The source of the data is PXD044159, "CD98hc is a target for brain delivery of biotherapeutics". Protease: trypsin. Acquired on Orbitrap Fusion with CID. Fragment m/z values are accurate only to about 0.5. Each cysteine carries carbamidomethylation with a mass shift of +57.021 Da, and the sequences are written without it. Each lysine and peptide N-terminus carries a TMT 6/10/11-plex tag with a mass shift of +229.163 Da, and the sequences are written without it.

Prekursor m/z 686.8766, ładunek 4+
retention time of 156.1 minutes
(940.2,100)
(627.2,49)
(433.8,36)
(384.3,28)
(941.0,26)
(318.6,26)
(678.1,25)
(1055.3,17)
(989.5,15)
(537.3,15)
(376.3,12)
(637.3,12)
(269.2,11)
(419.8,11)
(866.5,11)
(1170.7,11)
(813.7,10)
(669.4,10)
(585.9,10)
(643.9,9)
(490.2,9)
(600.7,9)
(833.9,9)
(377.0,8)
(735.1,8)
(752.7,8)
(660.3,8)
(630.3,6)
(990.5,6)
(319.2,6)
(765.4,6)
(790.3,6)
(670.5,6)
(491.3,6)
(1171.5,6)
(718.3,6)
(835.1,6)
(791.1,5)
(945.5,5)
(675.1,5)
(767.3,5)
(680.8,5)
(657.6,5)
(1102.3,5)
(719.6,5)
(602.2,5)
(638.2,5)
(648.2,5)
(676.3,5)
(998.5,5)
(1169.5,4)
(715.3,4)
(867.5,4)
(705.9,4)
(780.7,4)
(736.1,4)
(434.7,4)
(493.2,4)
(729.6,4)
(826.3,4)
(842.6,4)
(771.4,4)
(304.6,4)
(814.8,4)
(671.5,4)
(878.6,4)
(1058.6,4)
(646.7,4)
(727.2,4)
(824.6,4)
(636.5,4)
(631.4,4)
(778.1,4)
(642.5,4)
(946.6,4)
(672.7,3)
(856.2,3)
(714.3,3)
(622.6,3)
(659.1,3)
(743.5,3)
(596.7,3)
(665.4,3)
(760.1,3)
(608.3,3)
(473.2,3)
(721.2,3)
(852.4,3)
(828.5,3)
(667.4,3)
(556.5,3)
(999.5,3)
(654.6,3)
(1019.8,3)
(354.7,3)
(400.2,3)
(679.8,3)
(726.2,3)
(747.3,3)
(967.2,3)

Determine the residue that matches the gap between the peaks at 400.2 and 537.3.
Between the peaks lies a gap of 137.1, matching histidine (H), for which the residue mass is 137.1.

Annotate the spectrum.
1058.6 [y9], 833.9 [y14²⁺], 940.2 [y16²⁺ +PD], 627.2 [y16³⁺], 989.5 [y17²⁺ +V], 1055.3 [y18²⁺ +M], 400.2 [b2 +GL], 537.3 [b3 +H], 269.2 [b3²⁺], 636.5 [b4 +V], 318.6 [b4²⁺], 866.5 [b6 +MV], 433.8 [b6²⁺], 600.7 [b14³⁺], 643.9 [b15³⁺ +E], 384.3 [y3-H2O or b5²⁺], 867.5 [b6+i]

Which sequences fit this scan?
GLHVMVPDIVQMHIETLEAVQR
Confidence in the match: confident

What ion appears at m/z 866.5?
The annotation at m/z 866.5 is b6, which stands for the first 6 residues (GLHVMV), charge 1+.

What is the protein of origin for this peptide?
Myotubularin-related protein 5 (SBF1, O95248), residues 851 to 872.